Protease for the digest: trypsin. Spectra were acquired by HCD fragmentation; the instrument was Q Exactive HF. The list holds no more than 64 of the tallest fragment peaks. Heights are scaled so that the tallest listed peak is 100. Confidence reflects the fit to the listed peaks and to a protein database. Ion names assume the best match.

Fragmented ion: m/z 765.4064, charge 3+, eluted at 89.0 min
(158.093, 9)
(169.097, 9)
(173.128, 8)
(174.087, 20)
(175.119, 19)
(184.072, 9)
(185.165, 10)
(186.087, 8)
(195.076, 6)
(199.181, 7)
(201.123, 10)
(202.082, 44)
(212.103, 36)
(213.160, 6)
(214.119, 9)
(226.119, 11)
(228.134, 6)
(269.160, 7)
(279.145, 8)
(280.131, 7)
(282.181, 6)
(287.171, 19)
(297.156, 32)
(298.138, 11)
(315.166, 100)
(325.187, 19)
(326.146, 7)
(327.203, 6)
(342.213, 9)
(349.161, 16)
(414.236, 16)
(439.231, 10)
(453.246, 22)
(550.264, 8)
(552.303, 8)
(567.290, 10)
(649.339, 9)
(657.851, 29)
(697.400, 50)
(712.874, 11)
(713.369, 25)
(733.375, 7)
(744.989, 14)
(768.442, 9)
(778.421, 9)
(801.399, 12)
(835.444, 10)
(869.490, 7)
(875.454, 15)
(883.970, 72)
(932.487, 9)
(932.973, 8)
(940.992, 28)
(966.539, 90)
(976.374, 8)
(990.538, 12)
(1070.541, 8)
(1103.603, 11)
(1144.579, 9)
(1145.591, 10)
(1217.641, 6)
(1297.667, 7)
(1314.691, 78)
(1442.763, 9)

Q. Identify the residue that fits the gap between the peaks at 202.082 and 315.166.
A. Delta = 113.084; match: leucine or isoleucine (L/I) (residue mass 113.084).

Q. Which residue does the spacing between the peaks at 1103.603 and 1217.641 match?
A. The gap comes to 114.038. The residue that fits is asparagine (N), residue mass 114.043.

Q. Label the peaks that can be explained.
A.
175.12 → y(1) +R
697.40 → y(6)
768.44 → y(7) +A
869.49 → y(8) +T
966.54 → y(9) +P
1103.60 → y(10) +H
552.30 → y(10)^2
1217.64 → y(11) +N
1314.69 → y(12) +P
657.85 → y(12)^2
1442.76 → y(13) +Q
778.42 → y(14)^2 +L
835.44 → y(15)^2 +N
883.97 → y(16)^2 +P
940.99 → y(17)^2 +N
202.08 → b(2) +NS
315.17 → b(3) +L
414.24 → b(4) +V
713.37 → b(13)^2
158.09 → y(1)-NH3
1297.67 → y(12)-NH3
649.34 → y(12)-NH3^2
712.87 → y(13)-H2O^2
875.45 → y(16)-NH3^2
932.49 → y(17)-NH3^2
184.07 → b(2)-H2O
297.16 → b(3)-H2O
298.14 → b(3)-NH3
174.09 → a(2)
287.17 → a(3)
169.10 → internal-AP
173.13 → internal-SL-CO
185.17 → internal-LV-CO
201.12 → internal-SL
212.10 → internal-NP
213.16 → internal-LV
214.12 → internal-VN
226.12 → internal-QP
228.13 → internal-NL
325.19 → internal-PNL
326.15 → internal-NPN
327.20 → internal-LVN
349.16 → internal-PNH
439.23 → internal-NPNL
453.25 → internal-PNLQ

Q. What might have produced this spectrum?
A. NSLVNPNLQPNHPTAPPQSLR
ID confidence: 0.99

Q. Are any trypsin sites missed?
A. No, none.

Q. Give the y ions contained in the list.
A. y1, y6, y7, y8, y9, y10, y11, y12, y13, y14, y15, y16 and y17.

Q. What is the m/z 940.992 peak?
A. What appears at m/z 940.992 is y(17)^2, namely the last 17 residues (NPNLQPNHPTAPPQSLR), charge 2+.